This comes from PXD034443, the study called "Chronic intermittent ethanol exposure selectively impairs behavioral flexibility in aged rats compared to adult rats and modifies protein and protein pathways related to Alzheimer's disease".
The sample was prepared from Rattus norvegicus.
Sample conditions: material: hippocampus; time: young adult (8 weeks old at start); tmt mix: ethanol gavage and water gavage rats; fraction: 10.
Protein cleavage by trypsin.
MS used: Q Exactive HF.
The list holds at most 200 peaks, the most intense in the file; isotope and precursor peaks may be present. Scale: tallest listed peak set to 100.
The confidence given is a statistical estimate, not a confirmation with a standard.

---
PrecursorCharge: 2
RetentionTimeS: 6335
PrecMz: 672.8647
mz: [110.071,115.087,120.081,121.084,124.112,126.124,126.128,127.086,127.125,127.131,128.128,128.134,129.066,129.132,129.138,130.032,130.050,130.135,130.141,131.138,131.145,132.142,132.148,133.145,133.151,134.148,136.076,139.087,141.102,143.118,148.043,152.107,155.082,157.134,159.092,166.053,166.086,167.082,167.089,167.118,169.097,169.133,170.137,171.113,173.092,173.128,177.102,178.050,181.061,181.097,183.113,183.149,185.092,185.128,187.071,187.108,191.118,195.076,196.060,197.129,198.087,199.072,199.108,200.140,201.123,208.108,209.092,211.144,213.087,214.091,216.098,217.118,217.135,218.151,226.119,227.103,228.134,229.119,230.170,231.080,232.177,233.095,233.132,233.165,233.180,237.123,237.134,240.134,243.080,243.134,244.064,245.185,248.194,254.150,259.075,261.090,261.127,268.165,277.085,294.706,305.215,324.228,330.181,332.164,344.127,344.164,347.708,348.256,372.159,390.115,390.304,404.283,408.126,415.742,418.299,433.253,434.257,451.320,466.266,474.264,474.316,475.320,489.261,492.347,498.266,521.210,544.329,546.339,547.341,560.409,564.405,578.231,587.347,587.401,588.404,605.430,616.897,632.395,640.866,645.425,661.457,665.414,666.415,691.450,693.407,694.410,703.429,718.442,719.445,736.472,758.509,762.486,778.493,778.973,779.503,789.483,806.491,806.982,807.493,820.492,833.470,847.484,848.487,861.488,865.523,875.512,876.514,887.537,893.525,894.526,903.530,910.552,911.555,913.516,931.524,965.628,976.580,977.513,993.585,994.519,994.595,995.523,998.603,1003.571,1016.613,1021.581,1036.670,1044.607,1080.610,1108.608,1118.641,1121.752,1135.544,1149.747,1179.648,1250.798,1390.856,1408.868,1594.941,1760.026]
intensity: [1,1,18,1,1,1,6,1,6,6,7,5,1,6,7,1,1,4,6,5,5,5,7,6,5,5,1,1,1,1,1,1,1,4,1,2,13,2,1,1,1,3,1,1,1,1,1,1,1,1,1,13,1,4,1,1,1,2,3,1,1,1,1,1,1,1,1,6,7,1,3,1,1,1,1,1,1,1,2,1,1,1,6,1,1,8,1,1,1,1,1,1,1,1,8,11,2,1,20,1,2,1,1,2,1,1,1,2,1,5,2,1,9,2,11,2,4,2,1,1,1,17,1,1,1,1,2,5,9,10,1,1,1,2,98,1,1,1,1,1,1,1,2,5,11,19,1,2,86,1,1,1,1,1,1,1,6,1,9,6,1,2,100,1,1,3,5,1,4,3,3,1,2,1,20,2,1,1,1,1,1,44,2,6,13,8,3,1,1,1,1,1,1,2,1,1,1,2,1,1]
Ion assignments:
120.081 F immonium
121.084 F immonium iso1
126.124 reporter
126.128 reporter
127.125 reporter
127.131 reporter
128.128 reporter
128.134 reporter
129.132 reporter
129.138 reporter
130.135 reporter
130.141 reporter
131.138 reporter
131.145 reporter
132.142 reporter
132.148 reporter
133.145 reporter
133.151 reporter
134.148 reporter
143.118 GL-CO internal
157.134 IA-CO internal
166.086 y1
167.089 y1 iso1
171.113 GL internal
185.128 IA internal
233.095 ME-CO internal
233.132 M[Oxidation]I-CO internal
237.123 y2
243.080 ME-H2O internal
259.075 EM[Oxidation]-H2O internal
261.090 ME internal
261.127 M[Oxidation]I internal
277.085 EM[Oxidation] internal
305.215 cleaved tag
332.164 M[Oxidation]IA internal
390.115 MEM[Oxidation]-H2O internal
390.304 a1
408.126 MEM[Oxidation] internal
418.299 b1
475.320 b2
521.210 LMEM[Oxidation] internal
560.409 a3
588.404 b3
640.866 p-CH4SO 2+
691.450 a4
719.445 b4
820.492 a5
848.487 b5
931.524 b6-CH4SO
977.513 b6-H2O
995.523 b6
1044.607 b7-CH4SO
1080.610 a7
1108.608 b7
1179.648 b8
ID: [TMTpro]-LGLMEM[Oxidation]IAF (very high, 99%)
Calculated mass: 1343.7154 Da | Precursor error: -0.4 ppm | Bond coverage: 8 of 8 | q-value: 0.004 | Observed mass: 1343.715 Da